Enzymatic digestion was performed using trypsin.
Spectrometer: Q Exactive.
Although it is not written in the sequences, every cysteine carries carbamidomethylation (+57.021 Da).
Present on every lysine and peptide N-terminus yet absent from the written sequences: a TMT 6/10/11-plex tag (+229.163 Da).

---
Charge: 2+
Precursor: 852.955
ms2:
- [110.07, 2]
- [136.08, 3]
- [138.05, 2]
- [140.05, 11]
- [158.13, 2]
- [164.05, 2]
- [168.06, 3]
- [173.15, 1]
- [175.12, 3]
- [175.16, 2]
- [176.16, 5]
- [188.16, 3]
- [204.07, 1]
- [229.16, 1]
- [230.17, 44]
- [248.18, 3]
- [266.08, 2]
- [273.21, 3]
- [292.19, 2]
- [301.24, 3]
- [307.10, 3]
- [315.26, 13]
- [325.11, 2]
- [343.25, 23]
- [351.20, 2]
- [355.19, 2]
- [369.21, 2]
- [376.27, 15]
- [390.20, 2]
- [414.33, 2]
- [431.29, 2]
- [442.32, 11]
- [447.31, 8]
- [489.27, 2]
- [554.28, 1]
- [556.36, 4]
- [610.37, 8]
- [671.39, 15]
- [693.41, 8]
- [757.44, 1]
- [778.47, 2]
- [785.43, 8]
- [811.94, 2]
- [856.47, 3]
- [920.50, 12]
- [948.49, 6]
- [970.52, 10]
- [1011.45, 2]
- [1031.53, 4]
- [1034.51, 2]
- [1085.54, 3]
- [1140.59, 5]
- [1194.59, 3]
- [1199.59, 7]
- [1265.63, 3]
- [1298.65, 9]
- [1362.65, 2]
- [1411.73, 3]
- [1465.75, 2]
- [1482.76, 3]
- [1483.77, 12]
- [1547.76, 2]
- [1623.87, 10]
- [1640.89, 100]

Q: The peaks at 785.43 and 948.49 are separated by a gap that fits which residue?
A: The gap comes to 163.06. The residue that fits is tyrosine (Y), residue mass 163.06.

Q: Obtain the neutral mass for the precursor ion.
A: M = (m/z − 1.00728) × 2 = 1703.895 Da.

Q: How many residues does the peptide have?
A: 10 residues in total.

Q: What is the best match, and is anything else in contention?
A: IVNDNYM[Oxidation]YAK
Match confidence: very high, 99%

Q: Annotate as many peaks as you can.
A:
136.08: imm Y
230.17: intact tag
315.26: a1
343.25: b1
376.27: y1
414.33: a2
442.32: b2
447.31: y2
556.36: b3
610.37: y3
671.39: b4
693.41: y4-CH4SO
785.43: b5
856.47: y5-CH4SO
920.50: a6
948.49: b6
970.52: y6-CH4SO
1031.53: b7-CH4SO
1034.51: y6
1085.54: y7-CH4SO
1194.59: b8-CH4SO
1199.59: y8-CH4SO
1265.63: b9-CH4SO
1298.65: y9-CH4SO
1362.65: y9

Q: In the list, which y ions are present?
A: y1, y2, y3, y6 and y9.

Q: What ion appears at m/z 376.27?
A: The annotation at m/z 376.27 is y1, which stands for the last residue (K), charge 1+.